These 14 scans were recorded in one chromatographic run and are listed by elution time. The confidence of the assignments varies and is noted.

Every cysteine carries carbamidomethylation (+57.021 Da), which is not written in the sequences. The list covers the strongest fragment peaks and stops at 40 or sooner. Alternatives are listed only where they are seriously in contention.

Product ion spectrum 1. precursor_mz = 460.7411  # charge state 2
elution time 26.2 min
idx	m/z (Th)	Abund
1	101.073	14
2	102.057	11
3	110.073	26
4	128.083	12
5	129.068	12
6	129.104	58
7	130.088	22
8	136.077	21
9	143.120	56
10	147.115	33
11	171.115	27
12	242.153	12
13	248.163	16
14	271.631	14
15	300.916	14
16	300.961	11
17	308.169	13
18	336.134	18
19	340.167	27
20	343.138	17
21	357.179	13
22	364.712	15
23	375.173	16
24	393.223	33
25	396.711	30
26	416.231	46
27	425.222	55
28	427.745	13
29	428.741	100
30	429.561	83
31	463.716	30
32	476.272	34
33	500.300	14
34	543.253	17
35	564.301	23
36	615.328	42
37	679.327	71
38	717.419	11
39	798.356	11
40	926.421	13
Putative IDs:
* AGIDM[Oxidation]NRK (99%)
Modifications: oxidation on M5
Chemical formula: C36H65N13O13S
Calculated monoisotopic mass: 919.4546 Da
Termini: one end was not made by the enzyme
Ion assignments: precursor-CH4SO 2+ (428.741), y5 (679.327), y1-H2O (129.104), y7 2+ (425.222), y5-CH4SO (615.328), y7-CH4SO 2+ (393.223), y1 (147.115), y6 2+ (396.711), y5 2+ (340.167), y4 (564.301), y1-NH3 (130.088), y6-CH4SO 2+ (364.712), a2 (101.073), y4-CH4SO (500.300), y5-CH4SO 2+ (308.169), b4 (357.179), b3 (242.153), b2 (129.068)

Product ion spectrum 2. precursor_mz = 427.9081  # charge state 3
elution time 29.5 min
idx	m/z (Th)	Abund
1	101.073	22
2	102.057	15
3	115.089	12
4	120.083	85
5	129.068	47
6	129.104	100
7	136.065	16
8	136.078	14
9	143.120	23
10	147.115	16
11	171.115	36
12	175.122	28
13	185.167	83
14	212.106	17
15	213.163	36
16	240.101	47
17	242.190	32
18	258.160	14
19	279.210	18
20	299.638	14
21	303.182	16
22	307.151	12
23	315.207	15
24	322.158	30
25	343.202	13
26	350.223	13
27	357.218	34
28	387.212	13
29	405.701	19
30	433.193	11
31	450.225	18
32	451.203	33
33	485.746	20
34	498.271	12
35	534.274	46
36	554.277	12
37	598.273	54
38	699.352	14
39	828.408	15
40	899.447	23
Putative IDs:
* VIVAAT[Formyl]TGGHTAR (75%)
* VIVAATTGGHT[Formyl]AR (5%)
* VIVAATT[Formyl]GGHTAR (5%)
These differ only in where the modification sits.
Ion assignments (first sequence): a2 (185.167), b2 (213.163), y1 (175.122), y9 (899.447), y10 2+ (485.746), y8-H2O 2+ (405.701), y9 2+ (450.225), y8 (828.408)

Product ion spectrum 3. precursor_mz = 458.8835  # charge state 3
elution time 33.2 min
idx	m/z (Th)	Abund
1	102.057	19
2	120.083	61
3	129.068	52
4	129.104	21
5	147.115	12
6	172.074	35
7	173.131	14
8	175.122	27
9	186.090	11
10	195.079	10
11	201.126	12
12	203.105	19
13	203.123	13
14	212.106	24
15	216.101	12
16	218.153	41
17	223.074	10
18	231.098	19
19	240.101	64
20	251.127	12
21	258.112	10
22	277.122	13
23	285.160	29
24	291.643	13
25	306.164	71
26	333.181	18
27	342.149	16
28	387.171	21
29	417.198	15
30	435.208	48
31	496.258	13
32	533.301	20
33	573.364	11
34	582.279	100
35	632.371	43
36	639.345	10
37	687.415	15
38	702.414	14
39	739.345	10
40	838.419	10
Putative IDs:
* EQFMVENPHDK isolated at M+1 (99%)
Modifications: none
Chemical formula: C59H88N16O20S
Calculated monoisotopic mass: 1372.6082 Da
Ion assignments: b2-H2O (240.101), imm(F) (120.083), y1-H2O (129.104), b3-H2O (387.171), a1 (102.057), y4 (496.258), y1 (147.115), y6 (739.345), b2 (258.112), y7 (838.419)

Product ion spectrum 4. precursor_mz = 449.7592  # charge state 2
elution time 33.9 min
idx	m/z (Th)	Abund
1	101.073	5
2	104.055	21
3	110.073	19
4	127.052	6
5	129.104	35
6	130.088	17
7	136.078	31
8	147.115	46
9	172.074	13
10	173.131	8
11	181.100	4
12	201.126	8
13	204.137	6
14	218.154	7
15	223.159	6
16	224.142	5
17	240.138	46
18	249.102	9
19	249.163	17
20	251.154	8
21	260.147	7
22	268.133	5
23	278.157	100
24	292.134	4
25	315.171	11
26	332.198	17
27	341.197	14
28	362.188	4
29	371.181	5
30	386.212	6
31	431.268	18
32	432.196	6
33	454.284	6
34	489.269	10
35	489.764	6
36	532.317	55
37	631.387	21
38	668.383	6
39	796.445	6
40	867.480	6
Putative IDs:
* N[Ammonia-loss]GIVTVNAK (30%)
Ion assignments: y5 (532.317), y1 (147.115), a3 (240.138), y1-H2O (129.104), y6 (631.387), y4 (431.268), y3 (332.198), y1-NH3 (130.088), y3-NH3 (315.171), y2-NH3 (201.126), y2 (218.154), a2 (127.052), internal TVNA (386.212), b3 (268.133)

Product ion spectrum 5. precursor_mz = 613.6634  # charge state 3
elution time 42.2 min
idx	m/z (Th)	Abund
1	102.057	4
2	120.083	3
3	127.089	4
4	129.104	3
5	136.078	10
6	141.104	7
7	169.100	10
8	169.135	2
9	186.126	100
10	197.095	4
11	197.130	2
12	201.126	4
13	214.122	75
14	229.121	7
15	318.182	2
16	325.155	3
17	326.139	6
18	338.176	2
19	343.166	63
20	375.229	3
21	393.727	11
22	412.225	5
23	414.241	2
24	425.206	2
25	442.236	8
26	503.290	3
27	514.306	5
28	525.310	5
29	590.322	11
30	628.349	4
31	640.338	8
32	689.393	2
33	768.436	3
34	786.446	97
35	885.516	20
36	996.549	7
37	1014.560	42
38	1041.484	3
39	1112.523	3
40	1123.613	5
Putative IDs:
* EKTGAFTGAYAINPVNGK isolated at M+1 (50%)
Ion assignments: imm(Y) (136.078), y5 (514.306), a1 (102.057), y6 (628.349), imm(F) (120.083), y3 (318.182)

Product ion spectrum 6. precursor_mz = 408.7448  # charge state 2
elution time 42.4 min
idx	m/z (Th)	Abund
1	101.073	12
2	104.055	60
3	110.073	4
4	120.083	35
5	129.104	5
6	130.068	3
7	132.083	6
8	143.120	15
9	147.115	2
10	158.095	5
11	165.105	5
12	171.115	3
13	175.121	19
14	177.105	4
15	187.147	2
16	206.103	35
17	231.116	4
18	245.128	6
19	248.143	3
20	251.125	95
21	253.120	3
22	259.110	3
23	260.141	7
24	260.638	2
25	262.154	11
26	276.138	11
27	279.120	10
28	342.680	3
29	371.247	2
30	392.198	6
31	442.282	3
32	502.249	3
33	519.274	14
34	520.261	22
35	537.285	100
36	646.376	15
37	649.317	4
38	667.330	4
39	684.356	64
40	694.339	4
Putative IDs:
* GIGFAPVR (65%)
Ion assignments: imm(F) (120.083), y1 (175.121), a2 (143.120), y6 (646.376), y1-NH3 (158.095), y4 (442.282), b2 (171.115), y3 (371.247)

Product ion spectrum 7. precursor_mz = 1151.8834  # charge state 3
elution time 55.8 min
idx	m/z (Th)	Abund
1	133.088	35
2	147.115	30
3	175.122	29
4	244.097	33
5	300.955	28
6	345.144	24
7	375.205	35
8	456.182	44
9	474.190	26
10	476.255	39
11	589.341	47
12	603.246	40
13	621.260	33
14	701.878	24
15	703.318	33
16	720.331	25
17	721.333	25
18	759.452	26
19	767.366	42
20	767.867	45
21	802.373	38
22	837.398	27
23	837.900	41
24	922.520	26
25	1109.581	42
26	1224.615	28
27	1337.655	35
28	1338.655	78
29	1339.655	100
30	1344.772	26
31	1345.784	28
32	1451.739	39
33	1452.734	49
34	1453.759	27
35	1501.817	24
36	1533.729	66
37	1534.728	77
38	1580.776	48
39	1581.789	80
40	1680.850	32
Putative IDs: unassigned

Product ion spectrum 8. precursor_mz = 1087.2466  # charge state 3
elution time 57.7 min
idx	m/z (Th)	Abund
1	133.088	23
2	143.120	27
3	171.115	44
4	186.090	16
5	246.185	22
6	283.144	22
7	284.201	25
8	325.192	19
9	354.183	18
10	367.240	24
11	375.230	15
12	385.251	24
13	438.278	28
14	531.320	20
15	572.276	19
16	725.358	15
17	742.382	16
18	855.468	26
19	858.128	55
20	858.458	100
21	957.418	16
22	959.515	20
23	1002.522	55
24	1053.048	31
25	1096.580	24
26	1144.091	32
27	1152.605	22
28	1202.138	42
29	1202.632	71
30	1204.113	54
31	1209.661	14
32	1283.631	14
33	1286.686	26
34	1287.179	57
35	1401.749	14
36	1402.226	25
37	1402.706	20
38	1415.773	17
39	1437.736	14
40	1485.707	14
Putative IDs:
* AVLTAGDNIVQATPTFSQYALHADIEGVEVK isolated at M+2 (85%)
Modifications: none
Chemical formula: C145H229N37O48
Calculated monoisotopic mass: 3256.6616 Da
Ion assignments: y22 2+ M+1 (1202.632), y18 2+ (1002.522), b2 (171.115), y22 2+ (1202.138), y21-NH3 2+ (1144.091), y19 2+ (1053.048), b5-H2O (438.278), a2 (143.120), b9 (855.468), b3 (284.201), b4-H2O (367.240), b4 (385.251), y10 (1096.580), y2 (246.185), y21 2+ (1152.605), y9 (959.515), y5 (531.320), b8 (742.382), y3 (375.230), b8-NH3 (725.358), y11 (1209.661)

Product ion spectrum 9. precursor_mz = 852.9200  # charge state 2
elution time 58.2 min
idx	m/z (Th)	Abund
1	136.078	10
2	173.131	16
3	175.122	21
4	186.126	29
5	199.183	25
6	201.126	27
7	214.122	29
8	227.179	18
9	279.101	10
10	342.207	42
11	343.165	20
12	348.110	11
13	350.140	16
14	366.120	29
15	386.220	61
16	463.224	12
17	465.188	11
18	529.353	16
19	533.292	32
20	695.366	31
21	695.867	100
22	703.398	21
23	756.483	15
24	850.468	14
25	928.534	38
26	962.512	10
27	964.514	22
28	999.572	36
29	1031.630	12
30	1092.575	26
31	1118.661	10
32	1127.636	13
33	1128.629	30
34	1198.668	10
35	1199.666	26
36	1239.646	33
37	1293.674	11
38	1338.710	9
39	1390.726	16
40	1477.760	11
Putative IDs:
* MSM[Oxidation]VFQNFGLFPNR isolated at M+1 (70%)
* M[Oxidation]SMVFQNFGLFPNR isolated at M+1 (30%)
These differ only in where the modification sits.
Ion assignments (first sequence): y3 (386.220), y10 (1239.646), y4 (533.292), b3 (366.120), y9 (1092.575), y8 (964.514), y6 (703.398), y1 (175.122), y7 (850.468), b4 (465.188), b3-H2O (348.110), y11 (1338.710)

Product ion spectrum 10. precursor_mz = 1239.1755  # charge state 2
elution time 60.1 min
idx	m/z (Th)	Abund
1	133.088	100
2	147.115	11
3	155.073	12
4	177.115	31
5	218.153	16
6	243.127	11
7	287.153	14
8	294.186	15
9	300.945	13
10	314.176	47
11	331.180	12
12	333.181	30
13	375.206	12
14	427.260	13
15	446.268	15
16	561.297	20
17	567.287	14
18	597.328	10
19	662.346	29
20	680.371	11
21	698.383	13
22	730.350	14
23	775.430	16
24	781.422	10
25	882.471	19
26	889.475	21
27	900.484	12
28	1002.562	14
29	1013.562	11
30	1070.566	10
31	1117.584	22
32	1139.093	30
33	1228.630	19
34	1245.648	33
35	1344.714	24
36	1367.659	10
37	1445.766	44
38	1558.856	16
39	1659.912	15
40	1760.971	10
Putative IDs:
* VVDLSTTTTLTVQDLNLTDIDAK isolated at M+1 (99%)
Modifications: none
Chemical formula: C106H182N26O41
Calculated monoisotopic mass: 2475.2956 Da
Ion assignments: b3 (314.176), y13 (1445.766), y11 (1245.648), y3 (333.181), y6 (662.346), y12 (1344.714), y10 (1117.584), y8 (889.475), y5 (561.297), y11-NH3 (1228.630), y2 (218.153), y14 (1558.856), y7 (775.430), y4 (446.268), y15 (1659.912), y9 (1002.562), b4 (427.260), b7-H2O (698.383), b9-H2O (900.484), y1 (147.115), b10-H2O (1013.562), b6-H2O (597.328)

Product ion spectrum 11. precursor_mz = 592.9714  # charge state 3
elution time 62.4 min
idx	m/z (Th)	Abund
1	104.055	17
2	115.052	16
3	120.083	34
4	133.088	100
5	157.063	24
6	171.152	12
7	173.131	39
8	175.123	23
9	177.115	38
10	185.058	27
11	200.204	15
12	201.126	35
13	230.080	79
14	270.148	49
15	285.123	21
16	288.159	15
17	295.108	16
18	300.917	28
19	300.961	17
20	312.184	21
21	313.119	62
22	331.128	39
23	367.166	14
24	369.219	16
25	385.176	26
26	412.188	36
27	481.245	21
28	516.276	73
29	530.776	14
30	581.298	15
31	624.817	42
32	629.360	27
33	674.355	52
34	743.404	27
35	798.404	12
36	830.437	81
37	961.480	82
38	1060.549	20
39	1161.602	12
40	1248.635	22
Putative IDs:
* N[Deamidated]NTVVSTVMSNLGFHR (65%)
* NN[Deamidated]TVVSTVMSNLGFHR (35%)
These differ only in where the modification sits.
Ion assignments (first sequence): y8 (961.480), y7 (830.437), b2 (230.080), y4 (516.276), b3-H2O (313.119), y12 2+ (674.355), internal VST-H2O (270.148), y11 2+ (624.817), b3 (331.128), internal TV-CO (173.131), b4-H2O (412.188), internal TV (201.126), imm(F) (120.083), y6 (743.404), y5 (629.360), y1 (175.123), y11 (1248.635), y2 (312.184), y8 2+ (481.245), y9 (1060.549), imm(M) (104.055), internal VST (288.159), y10 2+ (581.298), y9 2+ (530.776), y10 (1161.602), b8-H2O (798.404)

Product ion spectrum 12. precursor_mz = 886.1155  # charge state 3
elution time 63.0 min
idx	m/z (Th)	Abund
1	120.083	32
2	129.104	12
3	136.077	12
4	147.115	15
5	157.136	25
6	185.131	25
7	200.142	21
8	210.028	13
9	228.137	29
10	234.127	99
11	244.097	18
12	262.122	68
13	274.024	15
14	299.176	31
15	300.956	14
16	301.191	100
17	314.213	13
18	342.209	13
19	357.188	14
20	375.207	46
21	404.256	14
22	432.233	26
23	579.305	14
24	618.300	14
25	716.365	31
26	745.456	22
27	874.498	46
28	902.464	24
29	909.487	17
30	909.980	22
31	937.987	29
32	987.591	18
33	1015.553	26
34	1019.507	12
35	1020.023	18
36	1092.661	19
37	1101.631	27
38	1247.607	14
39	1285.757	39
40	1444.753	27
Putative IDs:
* NFLNEYGPYLSDNILSVHFMPGK isolated at M+1 (99%)
Modifications: none
Chemical formula: C123H179N29O35S
Calculated monoisotopic mass: 2654.2839 Da
Ion assignments: y3 (301.191), a2 (234.127), b2 (262.122), b3 (375.207), imm(F) (120.083), y6 (716.365), y17 2+ (937.987), internal LN (228.137), y13 (1444.753), y9 (1015.553), y4 (432.233), y8 (902.464), y16 2+ M+1 (909.980), internal LN-CO (200.142), internal NE (244.097), y16 2+ (909.487), y1 (147.115), b5 (618.300), y5 (579.305), internal ILS (314.213), y1-H2O (129.104), imm(Y) (136.077)

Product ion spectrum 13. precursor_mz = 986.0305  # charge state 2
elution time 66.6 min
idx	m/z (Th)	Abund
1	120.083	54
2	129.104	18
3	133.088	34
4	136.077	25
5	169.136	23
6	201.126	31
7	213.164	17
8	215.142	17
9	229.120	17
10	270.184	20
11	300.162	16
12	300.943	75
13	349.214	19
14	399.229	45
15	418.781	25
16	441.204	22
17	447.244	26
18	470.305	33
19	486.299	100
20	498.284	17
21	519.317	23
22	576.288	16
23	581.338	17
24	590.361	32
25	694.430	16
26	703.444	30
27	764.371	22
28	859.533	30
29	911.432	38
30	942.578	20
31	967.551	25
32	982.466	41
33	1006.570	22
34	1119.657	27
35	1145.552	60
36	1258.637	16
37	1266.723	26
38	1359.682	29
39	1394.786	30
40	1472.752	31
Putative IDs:
* LGVEVLTLYAFSTENWK isolated at M+1 (99%)
Modifications: none
Chemical formula: C93H140N20O27
Calculated monoisotopic mass: 1969.0197 Da
Ion assignments: y9 (1145.552), imm(F) (120.083), b4 (399.229), y8 (982.466), y7 (911.432), a5 (470.305), y12 (1472.752), b13 (1394.786), y11 (1359.682), y3 (447.244), imm(Y) (136.077), y6 (764.371), b3 (270.184), y1-H2O (129.104), b5 (498.284), y10 (1258.637), y4 (576.288), b7-H2O (694.430)

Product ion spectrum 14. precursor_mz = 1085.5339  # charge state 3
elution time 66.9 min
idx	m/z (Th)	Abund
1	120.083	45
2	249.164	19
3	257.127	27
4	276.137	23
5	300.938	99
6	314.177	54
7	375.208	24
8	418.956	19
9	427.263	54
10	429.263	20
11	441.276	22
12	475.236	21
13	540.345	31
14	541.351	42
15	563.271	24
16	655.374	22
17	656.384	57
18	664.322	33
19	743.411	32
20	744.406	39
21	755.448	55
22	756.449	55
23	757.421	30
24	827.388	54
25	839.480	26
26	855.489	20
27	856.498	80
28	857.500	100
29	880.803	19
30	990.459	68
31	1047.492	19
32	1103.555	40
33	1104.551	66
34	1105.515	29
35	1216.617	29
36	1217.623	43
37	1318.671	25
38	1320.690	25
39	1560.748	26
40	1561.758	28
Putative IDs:
* AAFNADTDGLAGLQQFAGDATLLYYTTDEAK isolated at M+3 (75%)
* AAFNADTDGLAGLQQ[Deamidated]FAGDATLLYYTTDEAK isolated at M+2 (5%)
* AAFNADTDGLAGLQ[Deamidated]QFAGDATLLYYTTDEAK isolated at M+2 (5%)
A deamidated peptide is hard to tell from a heavier isotope of the unmodified one.
Ion assignments (first sequence): y8 (990.459), y9 M+1 (1104.551), y7 (827.388), imm(F) (120.083), y10 M+1 (1217.623), y9 (1103.555), y6 (664.322), y10 (1216.617), y14 M+1 (1561.758), y14 (1560.748), y5 (563.271), internal FAG (276.137), b5 (475.236), b11 (1047.492)

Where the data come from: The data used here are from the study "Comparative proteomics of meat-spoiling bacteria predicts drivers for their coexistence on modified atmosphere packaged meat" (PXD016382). Sample details: material: bacterial cells; medium: meat simulation medium; time: exponential growth phase. The digesting enzyme was trypsin. Instrument: Q Exactive HF-X; fragmentation: HCD.